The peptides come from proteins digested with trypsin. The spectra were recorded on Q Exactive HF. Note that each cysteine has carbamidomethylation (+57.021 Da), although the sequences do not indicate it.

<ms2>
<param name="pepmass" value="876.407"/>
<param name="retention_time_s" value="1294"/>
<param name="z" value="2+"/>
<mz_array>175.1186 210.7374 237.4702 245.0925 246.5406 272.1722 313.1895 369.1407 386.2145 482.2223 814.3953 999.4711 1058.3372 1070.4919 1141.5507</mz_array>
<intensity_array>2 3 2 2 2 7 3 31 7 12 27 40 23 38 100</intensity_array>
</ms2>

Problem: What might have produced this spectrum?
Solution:
  [Gln->pyro-Glu]-QEQLEAAGQSGFHNPR (confident)

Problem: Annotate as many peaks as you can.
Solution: 175.1186 = y1, 272.1722 = y2, 369.1407 = b3, 386.2145 = y3, 482.2223 = b4, 814.3953 = y7, 999.4711 = y9, 1141.5507 = y11

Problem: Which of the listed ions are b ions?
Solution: b3 and b4.

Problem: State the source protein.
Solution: Uncharacterized protein (CHLRE_03g148300v5, A0A2K3DVI2), residues 813 to 828.